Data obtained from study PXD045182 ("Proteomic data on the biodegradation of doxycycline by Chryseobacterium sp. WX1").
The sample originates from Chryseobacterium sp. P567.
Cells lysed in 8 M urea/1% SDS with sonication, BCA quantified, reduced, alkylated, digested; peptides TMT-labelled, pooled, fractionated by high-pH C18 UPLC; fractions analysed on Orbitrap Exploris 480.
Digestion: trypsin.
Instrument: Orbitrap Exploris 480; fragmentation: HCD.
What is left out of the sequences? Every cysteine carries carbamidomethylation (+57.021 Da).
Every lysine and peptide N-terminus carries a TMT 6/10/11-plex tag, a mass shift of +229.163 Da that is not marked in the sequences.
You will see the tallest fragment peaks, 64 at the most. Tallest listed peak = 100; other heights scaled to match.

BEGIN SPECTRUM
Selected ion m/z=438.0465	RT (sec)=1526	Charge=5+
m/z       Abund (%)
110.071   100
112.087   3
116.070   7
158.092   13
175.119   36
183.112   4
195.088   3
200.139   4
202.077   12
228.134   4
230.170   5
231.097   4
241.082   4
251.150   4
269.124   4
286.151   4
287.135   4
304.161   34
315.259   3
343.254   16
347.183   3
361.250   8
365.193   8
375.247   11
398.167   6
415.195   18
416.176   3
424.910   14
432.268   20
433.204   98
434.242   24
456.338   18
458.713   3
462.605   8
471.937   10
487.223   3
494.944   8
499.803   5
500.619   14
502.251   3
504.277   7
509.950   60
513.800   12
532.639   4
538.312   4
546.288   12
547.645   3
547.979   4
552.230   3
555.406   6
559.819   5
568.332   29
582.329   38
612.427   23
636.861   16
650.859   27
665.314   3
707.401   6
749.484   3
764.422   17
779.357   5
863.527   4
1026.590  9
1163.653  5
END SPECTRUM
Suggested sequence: LIVGHNYHHLNIIEER
Match confidence: very high
Close rivals: n/a
Mods: only the fixed ones
Molecular formula: C96[13C]4H157N28[15N]O26
Precursor mass error: +0.1 ppm
Cleavages seen: 15 of 15
Protein: DinB family protein (EG352_09815, A0AAD0YVK3)
Position in protein: 147-162
Measured neutral mass: 2185.196 Da
Residues the ladder does not order: none
Marked peaks: 175.119 y1 | 304.161 y2 | 433.204 y3 | 546.288 y4 | 343.254 b1 | 456.338 b2 | 555.406 b3 | 612.427 b4 | 749.484 b5 | 375.247 b5 2+ | 863.527 b6 | 432.268 b6 2+ | 1026.590 b7 | 513.800 b7 2+ | 1163.653 b8 | 582.329 b8 2+ | 650.859 b9 2+ | 434.242 b9 3+ | 707.401 b10 2+ | 471.937 b10 3+ | 764.422 b11 2+ | 509.950 b11 3+ | 547.645 b12 3+ | 158.092 y1-NH3 | 286.151 y2-H2O | 287.135 y2-NH3 | 415.195 y3-H2O | 416.176 y3-NH3 | 315.259 a1 | 195.088 int(GH) | 200.139 int(LN-CO) | 228.134 int(LN) | 251.150 int(HL) | 365.193 int(HLN) | 502.251 int(HHLN) | 552.230 int(HNYH) | 110.071 Imm-H | 112.087 Imm-R-NH3 | 230.170 tag ion | 547.979 b12 3+ iso1